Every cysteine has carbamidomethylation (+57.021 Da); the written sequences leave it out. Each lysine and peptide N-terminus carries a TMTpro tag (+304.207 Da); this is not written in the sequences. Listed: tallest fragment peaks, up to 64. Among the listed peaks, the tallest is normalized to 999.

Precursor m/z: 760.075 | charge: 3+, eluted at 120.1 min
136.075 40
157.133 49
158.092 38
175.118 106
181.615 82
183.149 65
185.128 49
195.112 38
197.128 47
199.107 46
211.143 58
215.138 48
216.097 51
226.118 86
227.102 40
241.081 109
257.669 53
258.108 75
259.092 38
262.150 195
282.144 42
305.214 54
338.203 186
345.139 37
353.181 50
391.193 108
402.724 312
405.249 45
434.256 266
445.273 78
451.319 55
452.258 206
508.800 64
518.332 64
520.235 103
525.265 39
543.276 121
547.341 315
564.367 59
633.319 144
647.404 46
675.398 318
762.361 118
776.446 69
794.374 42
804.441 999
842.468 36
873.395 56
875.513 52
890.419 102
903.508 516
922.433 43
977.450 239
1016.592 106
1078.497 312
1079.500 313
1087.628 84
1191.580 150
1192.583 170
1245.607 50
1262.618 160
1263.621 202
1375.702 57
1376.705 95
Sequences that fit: {"ELQEVIALTSQELEESR": "99%"}
Mods: only the fixed ones; Molecular formula: C91[13C]7H165N23[15N]2O36; Share of listed intensity explained: 75%; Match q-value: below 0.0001; Protein match: Golgin subfamily A member 3 (GOLGA3, Q08378); Location: 1064-1080; Organism: Homo sapiens; Stretches of unproven order: none
Assigned peaks: y1 +R at 175.118, y2 +S at 262.150, y3 +E at 391.193, y4 +E at 520.235, y5 +L at 633.319, y6 +E at 762.361, y7 +Q at 890.419, y8 +S at 977.450, y9 +T at 1078.497, y10 +L at 1191.580, y11 +A at 1262.618, y12 +I at 1375.702, b1 +E at 434.256, b2 +L at 547.341, b3 +Q at 675.398, b4 +E at 804.441, b5 +V at 903.508, b6 +I at 1016.592, b7 +A at 1087.628, y1-NH3 at 158.092, y7-NH3 at 873.395, a3 at 647.404, a4 at 776.446, a5 at 875.513, int. IA-CO at 157.133, int. IA at 185.128, int. LT-H2O at 197.128, int. LT at 215.138, int. SQ at 216.097, int. EE-H2O at 241.081, int. QE at 258.108, int. EE at 259.092, int. SQE at 345.139, intact tag at 305.214, y9 isotope at 1079.500, y10 isotope at 1192.583, y11 isotope at 1263.621, y12 isotope at 1376.705

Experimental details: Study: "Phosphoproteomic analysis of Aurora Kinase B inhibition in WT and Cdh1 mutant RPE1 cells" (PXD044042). Source species: Homo sapiens. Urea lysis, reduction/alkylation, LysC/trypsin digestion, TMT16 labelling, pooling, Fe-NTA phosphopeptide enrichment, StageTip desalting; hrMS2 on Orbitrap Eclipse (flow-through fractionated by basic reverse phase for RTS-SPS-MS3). Sample conditions: strain: RPE1; material: cells; tmt mix: wild type and Cdh1 mutant, barasertib and untreated. Proteins were proteolysed with trypsin. Fragmentation by HCD; spectra measured on Orbitrap Eclipse.